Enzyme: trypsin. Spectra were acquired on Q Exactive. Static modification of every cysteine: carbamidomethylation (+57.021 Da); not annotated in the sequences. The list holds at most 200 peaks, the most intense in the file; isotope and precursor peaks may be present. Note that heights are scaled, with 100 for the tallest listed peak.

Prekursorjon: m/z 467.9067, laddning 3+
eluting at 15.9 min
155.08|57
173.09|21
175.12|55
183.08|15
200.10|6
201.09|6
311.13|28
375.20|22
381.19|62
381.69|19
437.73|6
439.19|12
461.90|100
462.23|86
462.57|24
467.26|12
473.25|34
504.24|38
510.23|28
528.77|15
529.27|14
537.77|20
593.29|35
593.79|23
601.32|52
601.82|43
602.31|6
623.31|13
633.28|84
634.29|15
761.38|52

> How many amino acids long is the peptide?
It has 12 residues.

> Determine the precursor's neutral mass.
With 1.00728 as the proton mass, (m/z − 1.00728) × 3 = 1400.698 Da.

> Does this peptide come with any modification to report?
Negative.

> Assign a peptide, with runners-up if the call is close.
QAQEAIKEEAER (prob. 0.90)

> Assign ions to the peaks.
internal EA-28 173.09
y_1 175.12
b_2-17 183.08
b_2 200.10
internal EA 201.09
b_3-17 311.13
y_3 375.20
y_6^2 381.19
y_6^2 isotope 381.69
y_7^2 437.73
b_4-18 439.19
precursor-18^3 461.90
precursor-18^3 isotope 462.23
precursor-18^3 2nd isotope 462.57
y_8^2 473.25
y_4 504.24
b_5-18 510.23
y_9-18^2 528.77
y_9-18^2 isotope 529.27
y_9^2 537.77
y_10-17^2 593.29
y_10-17^2 isotope 593.79
b_6-18 623.31
y_5 633.28
y_5 isotope 634.29
y_6 761.38

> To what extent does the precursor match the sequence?
Expected m/z 467.9038; deviation +6.2 ppm.